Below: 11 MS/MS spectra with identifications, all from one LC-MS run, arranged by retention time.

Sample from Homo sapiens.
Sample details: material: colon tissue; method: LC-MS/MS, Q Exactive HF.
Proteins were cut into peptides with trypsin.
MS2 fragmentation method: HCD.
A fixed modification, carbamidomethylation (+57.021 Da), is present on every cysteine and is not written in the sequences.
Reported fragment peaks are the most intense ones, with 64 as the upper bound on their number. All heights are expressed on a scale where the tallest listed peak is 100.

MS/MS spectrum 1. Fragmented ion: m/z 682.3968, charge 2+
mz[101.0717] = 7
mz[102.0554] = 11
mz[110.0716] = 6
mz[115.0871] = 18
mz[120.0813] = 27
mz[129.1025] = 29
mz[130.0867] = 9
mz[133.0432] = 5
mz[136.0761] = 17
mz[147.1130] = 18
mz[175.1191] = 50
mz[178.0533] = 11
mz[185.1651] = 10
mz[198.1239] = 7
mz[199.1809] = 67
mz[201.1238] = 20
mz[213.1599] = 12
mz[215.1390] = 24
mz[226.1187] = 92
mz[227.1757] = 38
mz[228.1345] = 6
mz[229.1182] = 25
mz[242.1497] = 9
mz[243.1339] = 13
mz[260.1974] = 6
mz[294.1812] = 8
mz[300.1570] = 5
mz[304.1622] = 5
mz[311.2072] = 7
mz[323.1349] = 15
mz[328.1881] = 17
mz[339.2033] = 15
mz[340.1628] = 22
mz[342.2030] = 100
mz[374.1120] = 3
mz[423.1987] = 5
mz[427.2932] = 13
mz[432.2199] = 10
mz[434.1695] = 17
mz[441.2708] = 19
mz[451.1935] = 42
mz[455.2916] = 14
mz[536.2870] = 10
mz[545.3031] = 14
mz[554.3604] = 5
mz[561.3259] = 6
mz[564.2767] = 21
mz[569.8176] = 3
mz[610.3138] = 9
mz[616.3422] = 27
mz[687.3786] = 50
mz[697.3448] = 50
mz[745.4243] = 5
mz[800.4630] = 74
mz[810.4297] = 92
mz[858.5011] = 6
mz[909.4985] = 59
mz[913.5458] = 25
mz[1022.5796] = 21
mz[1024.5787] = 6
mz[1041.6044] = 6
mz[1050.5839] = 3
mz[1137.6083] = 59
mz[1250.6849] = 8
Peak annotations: imm(F) 120.0813, imm(C(cam)) 133.0432, y1 175.1191, internal LV-CO 185.1651, a2 199.1809, internal IS 201.1238, internal LV 213.1599, b2 227.1757, internal LD 229.1182, internal DLV 328.1881, b3 342.2030, a4 427.2932, internal LDLV 441.2708, b4 455.2916, b5 554.3604, y4 610.3138, y5 697.3448, y6 810.4297, y7 909.4985, y8 1022.5796, y9 1137.6083, y10 1250.6849
Putative peptide: ILDLVISCFKR [fairly confident, 90%]
Formula: C62H106N16O16S
Share of listed intensity explained: 51%
From protein: Histidine--tRNA ligase, mitochondrial (HARS2, P49590)
Order not shown by the fragments: C8-K10

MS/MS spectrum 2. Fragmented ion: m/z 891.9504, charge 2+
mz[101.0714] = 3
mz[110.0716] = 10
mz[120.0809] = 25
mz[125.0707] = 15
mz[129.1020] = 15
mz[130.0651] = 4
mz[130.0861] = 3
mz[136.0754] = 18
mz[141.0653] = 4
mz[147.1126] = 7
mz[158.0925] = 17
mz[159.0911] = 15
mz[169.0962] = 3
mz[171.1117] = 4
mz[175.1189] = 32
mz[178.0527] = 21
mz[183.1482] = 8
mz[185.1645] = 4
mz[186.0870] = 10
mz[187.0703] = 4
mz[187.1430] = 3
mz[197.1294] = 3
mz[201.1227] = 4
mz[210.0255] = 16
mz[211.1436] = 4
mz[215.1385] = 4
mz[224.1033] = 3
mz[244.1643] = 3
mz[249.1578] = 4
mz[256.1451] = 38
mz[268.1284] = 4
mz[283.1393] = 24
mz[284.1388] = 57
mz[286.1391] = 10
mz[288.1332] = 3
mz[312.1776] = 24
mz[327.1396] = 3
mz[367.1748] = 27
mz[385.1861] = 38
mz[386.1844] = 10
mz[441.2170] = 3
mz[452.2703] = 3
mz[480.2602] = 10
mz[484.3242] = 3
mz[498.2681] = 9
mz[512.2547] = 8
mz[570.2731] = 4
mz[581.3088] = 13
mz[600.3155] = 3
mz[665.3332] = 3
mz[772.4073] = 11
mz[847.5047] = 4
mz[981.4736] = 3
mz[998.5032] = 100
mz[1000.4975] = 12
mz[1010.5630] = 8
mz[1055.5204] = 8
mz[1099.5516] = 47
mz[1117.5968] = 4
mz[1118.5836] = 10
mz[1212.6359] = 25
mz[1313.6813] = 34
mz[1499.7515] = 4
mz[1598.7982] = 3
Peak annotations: imm(H) 110.0716, imm(F) 120.0809, a2 158.0925, imm(W) 159.0911, internal AP 169.0962, y1 175.1189, b2 186.0870, internal TL-CO 187.1430, internal TL-H2O 197.1294, internal TL 215.1385, internal PW-CO 256.1451, b3 283.1393, internal PW 284.1388, internal WT 288.1332, y2 312.1776, internal PWT-H2O 367.1748, internal PWT 385.1861, y3 441.2170, internal PWTL 498.2681, y4 512.2547, b6-H2O 665.3332, y6 772.4073, y8-NH3 981.4736, y8 998.5032, y9 1099.5516, y10 1212.6359, y11 1313.6813, y12 1499.7515
Putative peptide: NAPWTLTPEFLAEHR via the M+1 peak [fairly confident, 90%]
Formula: C82H120N22O23
Share of listed intensity explained: 69%
From protein: Choline-phosphate cytidylyltransferase A (PCYT1A, P49585)
Order not shown by the fragments: N1-A2, P8-E9, F10-L11

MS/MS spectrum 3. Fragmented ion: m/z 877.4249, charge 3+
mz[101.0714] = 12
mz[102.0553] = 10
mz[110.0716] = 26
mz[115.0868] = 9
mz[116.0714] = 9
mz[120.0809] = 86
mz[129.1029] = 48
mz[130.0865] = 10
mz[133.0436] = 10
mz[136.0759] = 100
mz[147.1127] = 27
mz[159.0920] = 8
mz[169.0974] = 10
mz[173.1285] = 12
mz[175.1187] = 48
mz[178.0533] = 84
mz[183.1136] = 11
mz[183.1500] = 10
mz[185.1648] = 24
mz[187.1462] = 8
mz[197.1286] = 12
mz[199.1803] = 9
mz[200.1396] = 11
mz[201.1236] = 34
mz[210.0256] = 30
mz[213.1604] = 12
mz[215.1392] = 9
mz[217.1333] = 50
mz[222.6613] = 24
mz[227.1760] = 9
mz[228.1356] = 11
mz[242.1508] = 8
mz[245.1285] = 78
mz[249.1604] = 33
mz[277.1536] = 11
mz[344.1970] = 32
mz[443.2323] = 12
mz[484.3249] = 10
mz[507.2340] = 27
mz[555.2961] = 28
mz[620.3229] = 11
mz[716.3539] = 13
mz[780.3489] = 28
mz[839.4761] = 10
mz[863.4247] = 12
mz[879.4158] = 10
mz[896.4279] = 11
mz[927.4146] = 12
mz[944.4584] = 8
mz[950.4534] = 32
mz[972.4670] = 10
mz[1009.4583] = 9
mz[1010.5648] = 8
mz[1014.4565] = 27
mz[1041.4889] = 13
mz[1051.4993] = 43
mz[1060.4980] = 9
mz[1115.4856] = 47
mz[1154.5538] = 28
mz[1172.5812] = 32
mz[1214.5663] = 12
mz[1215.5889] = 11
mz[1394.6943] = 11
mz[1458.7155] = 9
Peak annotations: imm(H) 110.0716, imm(F) 120.0809, imm(C(cam)) 133.0436, imm(Y) 136.0759, y1 175.1187, a2 249.1604, b2 277.1536, internal PFV 344.1970, y5 507.2340, y6 620.3229, y7-CH4SO 716.3539, y7 780.3489, y8-CH4SO 863.4247, y8 927.4146, y9-CH4SO 950.4534, b8 972.4670, y9 1014.4565, b9-H2O 1041.4889, y10-CH4SO 1051.4993, y10 1115.4856, b10-H2O 1154.5538, b10 1172.5812, y11 1214.5663, y13-CH4SO 1394.6943, y13 1458.7155
Putative peptide: YLPTHSICSLPFVTSFCLGM[Oxidation]GAR [confident, 99%]
Formula: C117H180N30O33S3
Share of listed intensity explained: 50%
From protein: Cytosolic endo-beta-N-acetylglucosaminidase (ENGASE, Q8NFI3)
Order not shown by the fragments: Y1-L2, P3-C8, S9-L10, P11-F12, G19-A22

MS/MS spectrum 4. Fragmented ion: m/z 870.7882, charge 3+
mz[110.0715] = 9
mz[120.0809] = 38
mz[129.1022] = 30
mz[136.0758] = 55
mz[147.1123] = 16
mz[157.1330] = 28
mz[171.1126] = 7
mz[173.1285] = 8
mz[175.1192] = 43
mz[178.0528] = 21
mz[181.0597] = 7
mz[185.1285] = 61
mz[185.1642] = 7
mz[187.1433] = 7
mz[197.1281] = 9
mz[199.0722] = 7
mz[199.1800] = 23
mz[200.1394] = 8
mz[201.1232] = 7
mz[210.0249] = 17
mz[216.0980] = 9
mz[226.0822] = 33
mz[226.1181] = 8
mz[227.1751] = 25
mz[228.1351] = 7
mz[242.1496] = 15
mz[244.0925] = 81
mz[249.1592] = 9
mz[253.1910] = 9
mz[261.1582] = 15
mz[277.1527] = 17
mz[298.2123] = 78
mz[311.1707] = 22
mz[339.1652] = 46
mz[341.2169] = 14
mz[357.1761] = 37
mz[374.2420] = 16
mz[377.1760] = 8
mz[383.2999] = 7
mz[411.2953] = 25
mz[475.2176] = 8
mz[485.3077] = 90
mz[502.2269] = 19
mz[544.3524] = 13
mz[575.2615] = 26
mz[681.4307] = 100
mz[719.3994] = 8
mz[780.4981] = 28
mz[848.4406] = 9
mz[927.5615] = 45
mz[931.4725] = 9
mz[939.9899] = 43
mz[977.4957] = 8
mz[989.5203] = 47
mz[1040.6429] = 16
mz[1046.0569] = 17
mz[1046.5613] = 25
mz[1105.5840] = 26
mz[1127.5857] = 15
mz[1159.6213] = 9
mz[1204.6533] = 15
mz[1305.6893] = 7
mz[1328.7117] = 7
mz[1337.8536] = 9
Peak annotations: imm(Y) 136.0758, y1 175.1192, a2 216.0980, b2-H2O 226.0822, b2 244.0925, b3-H2O 339.1652, b3 357.1761, y3 377.1760, b4-H2O 502.2269, y6 719.3994, y7 848.4406, y16-NH3(2+) 931.4725, y16(2+) 939.9899, y8 977.4957, y17(2+) 989.5203, y18(2+) 1046.0569, y18(2+) isotope 1046.5613, y9 1105.5840, y19(2+) 1127.5857, y10 1204.6533, y11 1305.6893
Putative peptide: ENLYLVTETLETVKEETLKSDR [confident, 99%]
Formula: C113H188N28O42
Share of listed intensity explained: 38%
From protein: Gasdermin-B (GSDMB, Q8TAX9)
Order not shown by the fragments: E1-N2, T7-E11, T17-K19, S20-D21

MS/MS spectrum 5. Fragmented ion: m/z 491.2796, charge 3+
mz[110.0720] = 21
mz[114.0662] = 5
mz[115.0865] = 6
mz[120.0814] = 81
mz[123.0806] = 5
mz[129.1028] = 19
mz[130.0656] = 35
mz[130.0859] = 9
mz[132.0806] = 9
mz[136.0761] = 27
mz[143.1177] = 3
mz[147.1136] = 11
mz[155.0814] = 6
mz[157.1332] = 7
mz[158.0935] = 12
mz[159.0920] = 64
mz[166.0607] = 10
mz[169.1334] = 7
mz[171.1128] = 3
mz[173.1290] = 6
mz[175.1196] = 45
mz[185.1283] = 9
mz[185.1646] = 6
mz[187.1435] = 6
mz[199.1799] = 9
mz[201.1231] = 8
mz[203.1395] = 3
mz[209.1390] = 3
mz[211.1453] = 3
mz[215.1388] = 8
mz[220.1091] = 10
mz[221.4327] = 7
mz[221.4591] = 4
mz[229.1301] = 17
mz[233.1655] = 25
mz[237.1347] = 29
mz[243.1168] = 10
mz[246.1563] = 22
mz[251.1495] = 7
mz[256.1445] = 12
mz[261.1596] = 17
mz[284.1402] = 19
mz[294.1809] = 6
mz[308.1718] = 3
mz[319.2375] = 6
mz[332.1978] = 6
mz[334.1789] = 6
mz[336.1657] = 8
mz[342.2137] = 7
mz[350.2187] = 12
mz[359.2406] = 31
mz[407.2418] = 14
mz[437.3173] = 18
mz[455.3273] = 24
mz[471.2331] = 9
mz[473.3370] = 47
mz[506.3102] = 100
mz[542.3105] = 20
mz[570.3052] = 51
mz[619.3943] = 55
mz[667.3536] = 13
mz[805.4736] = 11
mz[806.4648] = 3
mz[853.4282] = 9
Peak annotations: imm(H) 110.0720, imm(F) 120.0814, imm(Y) 136.0761, internal LG-CO 143.1177, internal LA-CO 157.1332, y1-NH3 158.0935, imm(W) 159.0920, internal LG 171.1128, y1 175.1196, internal LA 185.1283, a2 209.1390, y2-NH3 229.1301, internal LF-CO 233.1655, b2 237.1347, y2 246.1563, internal HL 251.1495, internal PW-CO 256.1445, internal LF 261.1596, internal PW 284.1402, internal HLG 308.1718, internal FLA 332.1978, b6(2+) 334.1789, y3-NH3 342.2137, b3 350.2187, y3 359.2406, b4 407.2418, internal HLGY 471.2331, y4 506.3102, a5 542.3105, b5 570.3052, y5 619.3943, b6 667.3536, y6 805.4736, b7 853.4282
Putative peptide: VHLGYPWLFLAR [confident, 99%]
Formula: C74H106N18O14
Share of listed intensity explained: 71%
From protein: Galactose-3-O-sulfotransferase 2 (GAL3ST2, Q9H3Q3)
Order not shown by the fragments: V1-H2

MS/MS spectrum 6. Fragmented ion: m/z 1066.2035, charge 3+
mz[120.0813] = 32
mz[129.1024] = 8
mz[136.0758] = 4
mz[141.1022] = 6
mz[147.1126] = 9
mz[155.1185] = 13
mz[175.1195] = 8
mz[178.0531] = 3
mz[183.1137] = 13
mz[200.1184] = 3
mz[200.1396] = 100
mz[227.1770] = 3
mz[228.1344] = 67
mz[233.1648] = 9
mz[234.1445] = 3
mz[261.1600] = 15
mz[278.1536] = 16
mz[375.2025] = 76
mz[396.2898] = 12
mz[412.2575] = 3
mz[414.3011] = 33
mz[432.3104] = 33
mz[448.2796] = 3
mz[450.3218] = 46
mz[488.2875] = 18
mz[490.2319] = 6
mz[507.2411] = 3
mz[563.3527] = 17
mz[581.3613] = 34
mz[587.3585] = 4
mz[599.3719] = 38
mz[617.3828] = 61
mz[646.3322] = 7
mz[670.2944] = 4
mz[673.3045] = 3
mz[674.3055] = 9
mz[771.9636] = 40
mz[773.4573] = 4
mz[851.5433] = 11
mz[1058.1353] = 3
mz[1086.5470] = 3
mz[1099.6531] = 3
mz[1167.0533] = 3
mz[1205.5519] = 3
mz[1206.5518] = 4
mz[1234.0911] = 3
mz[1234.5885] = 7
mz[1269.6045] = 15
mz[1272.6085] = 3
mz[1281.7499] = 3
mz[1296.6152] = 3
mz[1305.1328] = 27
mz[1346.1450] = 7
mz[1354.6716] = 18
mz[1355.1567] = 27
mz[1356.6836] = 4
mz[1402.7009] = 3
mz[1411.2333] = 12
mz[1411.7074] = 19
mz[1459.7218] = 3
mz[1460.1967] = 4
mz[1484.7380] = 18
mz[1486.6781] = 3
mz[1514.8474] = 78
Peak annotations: imm(F) 120.0813, y1-H2O 129.1024, y1 147.1126, a2 200.1396, b2 228.1344, internal IF-CO 233.1648, internal IF 261.1600, y2 278.1536, b3 375.2025, b4 488.2875, y4 490.2319, b5 587.3585, y5 646.3322, b10 1099.6531, y9 1205.5519, y9 isotope 1206.5518, y20(2+) 1234.0911, y20(2+) isotope 1234.5885, y21(2+) 1269.6045, y22-NH3(2+) 1296.6152, y22(2+) 1305.1328, y23-NH3(2+) 1346.1450, y23(2+) 1354.6716, y24-NH3(2+) 1402.7009, b25(2+) 1459.7218, y25(2+) 1484.7380
Putative peptide: NIFLVAATLRPETMFGQTNCWVRPDMK via the M+1 peak [fairly confident, 90%]
Formula: C142H223N39O39S3
Share of listed intensity explained: 46%
From protein: Leucine--tRNA ligase, cytoplasmic (LARS1, Q9P2J5)
Order not shown by the fragments: N1-I2, T8-R10, P11-T18, N19-V22, P24-D25

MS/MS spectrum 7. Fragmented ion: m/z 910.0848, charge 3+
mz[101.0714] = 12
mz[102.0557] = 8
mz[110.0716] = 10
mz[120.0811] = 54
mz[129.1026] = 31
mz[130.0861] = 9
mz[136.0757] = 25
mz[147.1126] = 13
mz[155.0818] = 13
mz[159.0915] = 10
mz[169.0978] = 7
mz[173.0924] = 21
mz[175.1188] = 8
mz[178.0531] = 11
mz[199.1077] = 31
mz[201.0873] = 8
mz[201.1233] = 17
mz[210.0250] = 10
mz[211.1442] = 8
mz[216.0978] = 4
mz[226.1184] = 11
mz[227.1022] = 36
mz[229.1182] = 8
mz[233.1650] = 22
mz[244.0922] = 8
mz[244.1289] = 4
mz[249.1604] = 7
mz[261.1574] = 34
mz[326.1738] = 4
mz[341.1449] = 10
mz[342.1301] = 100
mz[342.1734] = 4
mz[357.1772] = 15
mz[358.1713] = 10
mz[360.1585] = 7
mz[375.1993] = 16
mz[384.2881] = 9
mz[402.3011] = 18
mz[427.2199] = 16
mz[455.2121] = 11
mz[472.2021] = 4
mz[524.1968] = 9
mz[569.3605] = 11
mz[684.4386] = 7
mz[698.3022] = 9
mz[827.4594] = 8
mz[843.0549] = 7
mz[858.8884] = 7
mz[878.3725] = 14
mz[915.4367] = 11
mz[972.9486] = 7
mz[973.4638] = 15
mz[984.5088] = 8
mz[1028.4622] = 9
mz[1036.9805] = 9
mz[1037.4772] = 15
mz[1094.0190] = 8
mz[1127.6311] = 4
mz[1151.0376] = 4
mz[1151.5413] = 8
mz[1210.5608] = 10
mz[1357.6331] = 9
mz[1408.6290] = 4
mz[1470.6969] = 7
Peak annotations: imm(Q) 101.0714, a1 102.0557, imm(F) 120.0811, y1-H2O 129.1026, y1-NH3 130.0861, imm(Y) 136.0757, y1 147.1126, a2 173.0924, b2 201.0873, y2-NH3 244.1289, y2 261.1574, internal PED 342.1301, internal DIQ 357.1772, y3-NH3 358.1713, internal DLM 360.1585, y3 375.1993, internal PEDI 455.2121, internal DIQD 472.2021, b5-H2O 524.1968, internal PEDIQD 698.3022, y21(3+) 843.0549, y14(2+) 858.8884, y15(2+) 915.4367, y16(2+) 972.9486, y17-NH3(2+) 1028.4622, y17(2+) 1036.9805, y17(2+) isotope 1037.4772, y19(2+) 1151.0376, y19(2+) isotope 1151.5413, y10 1210.5608, y11 1357.6331
Putative peptide: EAPEDIQDLMDIFGDRYCALNNK via the M+1 peak [fairly confident, 90%]
Formula: C116H179N31O41S2
Share of listed intensity explained: 57%
From protein: GTPase IMAP family member 4 (GIMAP4, Q9NUV9)
Order not shown by the fragments: E1-A2, P3-E4, D5-I6, M10-I12, G14-L20

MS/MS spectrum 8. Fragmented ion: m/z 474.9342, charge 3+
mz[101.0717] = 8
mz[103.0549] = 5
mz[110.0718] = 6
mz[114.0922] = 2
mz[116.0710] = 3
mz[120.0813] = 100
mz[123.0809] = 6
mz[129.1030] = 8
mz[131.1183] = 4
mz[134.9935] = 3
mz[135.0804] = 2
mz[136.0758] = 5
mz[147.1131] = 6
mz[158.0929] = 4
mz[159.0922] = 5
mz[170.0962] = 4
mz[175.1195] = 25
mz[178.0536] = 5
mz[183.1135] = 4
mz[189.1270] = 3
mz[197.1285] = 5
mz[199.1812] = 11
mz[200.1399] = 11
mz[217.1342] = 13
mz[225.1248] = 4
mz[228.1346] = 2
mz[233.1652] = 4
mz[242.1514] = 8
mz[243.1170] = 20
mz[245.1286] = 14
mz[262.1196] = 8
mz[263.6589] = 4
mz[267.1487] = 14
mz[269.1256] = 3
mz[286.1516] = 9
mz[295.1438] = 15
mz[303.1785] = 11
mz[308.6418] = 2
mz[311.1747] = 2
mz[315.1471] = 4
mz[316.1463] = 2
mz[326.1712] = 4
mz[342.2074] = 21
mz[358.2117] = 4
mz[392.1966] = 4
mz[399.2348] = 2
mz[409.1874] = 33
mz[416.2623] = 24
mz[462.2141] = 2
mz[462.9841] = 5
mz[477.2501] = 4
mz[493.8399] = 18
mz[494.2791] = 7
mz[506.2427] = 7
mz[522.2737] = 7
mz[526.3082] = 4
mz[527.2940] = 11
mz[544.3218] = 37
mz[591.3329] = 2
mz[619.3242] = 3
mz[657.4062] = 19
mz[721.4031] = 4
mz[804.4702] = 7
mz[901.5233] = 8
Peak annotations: imm(Q) 101.0717, imm(F) 120.0813, y1-NH3 158.0929, y1 175.1195, internal NI-CO 200.1399, internal PF-CO 217.1342, internal NI 228.1346, internal LQ 242.1514, internal PF 245.1286, internal FN 262.1196, a2 267.1487, y2-NH3 286.1516, b2 295.1438, y2 303.1785, internal IPF 358.2117, y3-NH3 399.2348, b3 409.1874, y3 416.2623, a4 494.2791, b4 522.2737, y4-H2O 526.3082, y4-NH3 527.2940, y4 544.3218, a5 591.3329, b5 619.3242, y5 657.4062, y6 804.4702, y7 901.5233
Putative peptide: FFNIPFLQLQR [confident, 99%]
Formula: C70H103N17O15
Share of listed intensity explained: 67%
From protein: Rab-like protein 6 (RABL6, Q3YEC7)
Order not shown by the fragments: none

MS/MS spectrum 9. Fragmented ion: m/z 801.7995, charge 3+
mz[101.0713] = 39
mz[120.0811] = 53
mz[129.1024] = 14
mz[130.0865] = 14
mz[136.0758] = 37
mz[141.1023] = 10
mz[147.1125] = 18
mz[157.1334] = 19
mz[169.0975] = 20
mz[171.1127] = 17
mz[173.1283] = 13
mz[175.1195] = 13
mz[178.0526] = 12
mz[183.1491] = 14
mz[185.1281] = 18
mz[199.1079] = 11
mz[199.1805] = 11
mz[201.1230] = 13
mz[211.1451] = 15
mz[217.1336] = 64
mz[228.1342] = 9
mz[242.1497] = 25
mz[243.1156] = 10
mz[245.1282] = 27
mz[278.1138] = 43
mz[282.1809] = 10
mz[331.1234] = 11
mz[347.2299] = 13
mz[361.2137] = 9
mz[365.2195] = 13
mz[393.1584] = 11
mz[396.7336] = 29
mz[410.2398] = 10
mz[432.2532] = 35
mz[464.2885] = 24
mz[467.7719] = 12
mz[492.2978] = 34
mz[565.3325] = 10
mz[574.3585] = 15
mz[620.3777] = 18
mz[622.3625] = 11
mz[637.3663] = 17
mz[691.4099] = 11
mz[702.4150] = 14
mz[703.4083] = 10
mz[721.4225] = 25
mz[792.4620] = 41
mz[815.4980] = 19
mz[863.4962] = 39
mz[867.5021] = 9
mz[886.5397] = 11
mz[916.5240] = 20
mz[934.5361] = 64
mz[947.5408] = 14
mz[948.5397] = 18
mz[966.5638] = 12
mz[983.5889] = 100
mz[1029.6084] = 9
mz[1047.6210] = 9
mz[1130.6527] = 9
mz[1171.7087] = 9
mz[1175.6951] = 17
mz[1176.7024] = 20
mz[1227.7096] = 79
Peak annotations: imm(Q) 101.0713, imm(F) 120.0811, y1-H2O 129.1024, y1-NH3 130.0865, internal PA-CO 141.1023, y1 147.1125, internal AL-CO 157.1334, internal PA 169.0975, a2 171.1127, internal IS-CO 173.1283, internal AL 185.1281, b2 199.1079, internal IS 201.1230, internal PF-CO 217.1336, internal NI 228.1342, internal LQ 242.1497, internal PF 245.1282, internal PAL 282.1809, y3 347.2299, internal PPGL 365.2195, internal ALQP 410.2398, internal PPGLV 464.2885, y9(2+) 492.2978, b6 565.3325, y5 574.3585, b7 622.3625, internal PALQNI 637.3663, y6 702.4150, b8-H2O 703.4083, b8 721.4225, b9 792.4620, y7 815.4980, b10 863.4962, y8 886.5397, b11-H2O 916.5240, b11 934.5361, y9-NH3 966.5638, y9 983.5889, b12-H2O 1029.6084, b12 1047.6210, y10 1130.6527, b13 1175.6951, b13 isotope 1176.7024, y11 1227.7096
Putative peptide: TPPGLVGVAAALQPFPALQNISLK via the M+1 peak [fairly confident, 90%]
Formula: C112H184N28O30
Share of listed intensity explained: 75%
From protein: TBC1 domain family member 2A (TBC1D2, Q9BYX2)
Order not shown by the fragments: T1-P2, P3-V6, N20-I21, S22-L23

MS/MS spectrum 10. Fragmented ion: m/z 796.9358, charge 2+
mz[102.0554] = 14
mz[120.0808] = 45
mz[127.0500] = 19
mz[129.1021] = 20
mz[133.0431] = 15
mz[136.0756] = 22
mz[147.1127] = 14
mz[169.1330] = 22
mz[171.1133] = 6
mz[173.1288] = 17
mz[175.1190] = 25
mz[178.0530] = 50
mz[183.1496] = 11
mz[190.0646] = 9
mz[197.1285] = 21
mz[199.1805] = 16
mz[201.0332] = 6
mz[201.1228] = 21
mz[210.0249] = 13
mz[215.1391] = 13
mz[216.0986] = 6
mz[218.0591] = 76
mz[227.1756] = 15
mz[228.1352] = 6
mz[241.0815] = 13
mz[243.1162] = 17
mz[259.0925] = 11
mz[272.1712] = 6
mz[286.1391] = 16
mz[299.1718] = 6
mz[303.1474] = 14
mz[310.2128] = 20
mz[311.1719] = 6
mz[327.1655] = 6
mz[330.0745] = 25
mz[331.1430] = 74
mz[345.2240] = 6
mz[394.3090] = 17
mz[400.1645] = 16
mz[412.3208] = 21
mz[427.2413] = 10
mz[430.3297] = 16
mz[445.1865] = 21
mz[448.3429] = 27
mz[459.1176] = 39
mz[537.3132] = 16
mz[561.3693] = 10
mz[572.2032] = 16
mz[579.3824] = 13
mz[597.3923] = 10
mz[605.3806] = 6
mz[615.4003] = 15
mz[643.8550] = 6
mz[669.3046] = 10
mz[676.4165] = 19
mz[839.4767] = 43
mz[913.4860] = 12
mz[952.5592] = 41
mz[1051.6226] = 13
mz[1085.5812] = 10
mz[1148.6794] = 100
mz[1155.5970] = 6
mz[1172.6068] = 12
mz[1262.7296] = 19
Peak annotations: imm(F) 120.0808, a1 133.0431, imm(Y) 136.0756, internal PV-CO 169.1330, internal GL 171.1133, y1 175.1190, a2 190.0646, internal PV 197.1285, b2 218.0591, internal LN 228.1352, a3 303.1474, internal PVL 310.2128, internal NPV 311.1719, b3 331.1430, y3 345.2240, b4 445.1865, y5 605.3806, y6 676.4165, y7 839.4767, y8 952.5592, y9 1051.6226, y10 1148.6794, y11 1262.7296
Putative peptide: CGLNPVLYAFLGLR [confident, 99%]
Formula: C74H117N19O18S
Share of listed intensity explained: 51%
From protein: C-C chemokine receptor type 10 (CCR10, P46092)
Order not shown by the fragments: C1-G2, F10-L11, G12-L13

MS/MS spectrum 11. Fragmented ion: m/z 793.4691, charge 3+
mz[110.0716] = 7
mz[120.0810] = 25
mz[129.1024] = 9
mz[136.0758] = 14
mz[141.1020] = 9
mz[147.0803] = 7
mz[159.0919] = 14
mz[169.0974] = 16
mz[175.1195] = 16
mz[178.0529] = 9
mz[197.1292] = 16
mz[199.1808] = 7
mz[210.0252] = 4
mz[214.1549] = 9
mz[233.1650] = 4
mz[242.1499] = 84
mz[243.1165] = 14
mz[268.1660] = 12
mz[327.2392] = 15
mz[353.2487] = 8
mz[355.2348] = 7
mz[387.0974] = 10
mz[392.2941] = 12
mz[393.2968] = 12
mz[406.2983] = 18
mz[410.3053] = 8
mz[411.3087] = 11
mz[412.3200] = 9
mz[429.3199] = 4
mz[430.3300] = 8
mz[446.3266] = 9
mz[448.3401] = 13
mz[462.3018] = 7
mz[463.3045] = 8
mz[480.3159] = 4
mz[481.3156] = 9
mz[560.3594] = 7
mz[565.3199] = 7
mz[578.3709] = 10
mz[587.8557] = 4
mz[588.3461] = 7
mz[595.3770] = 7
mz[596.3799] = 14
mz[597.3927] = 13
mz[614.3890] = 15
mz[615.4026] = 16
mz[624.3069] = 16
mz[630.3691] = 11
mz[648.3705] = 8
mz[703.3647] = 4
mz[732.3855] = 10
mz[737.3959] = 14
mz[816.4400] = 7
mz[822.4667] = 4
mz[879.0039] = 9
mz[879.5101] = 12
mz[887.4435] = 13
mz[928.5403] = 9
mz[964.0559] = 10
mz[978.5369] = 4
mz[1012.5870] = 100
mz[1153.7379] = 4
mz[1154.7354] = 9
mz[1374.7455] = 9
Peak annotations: imm(F) 120.0810, y1 175.1195, a3 214.1549, b3 242.1499, internal PAV 268.1660, a4 327.2392, b4 355.2348, y6 624.3069, y7 737.3959, y16(2+) 822.4667, y17(2+) 879.0039, y17(2+) isotope 879.5101, y18(2+) 928.5403, y19(2+) 964.0559, y10 978.5369, y20(2+) 1012.5870, y14 1374.7455
Putative peptide: AGLLPAVLLRPEGLGALLSGTGFR [fairly confident, 90%]
Formula: C109H184N30O29
Share of listed intensity explained: 45%
From protein: NADPH oxidase organizer 1 (NOXO1, Q8NFA2)
Order not shown by the fragments: A1-L3, L9-R10, P11-L14, G15-L17, S19-F23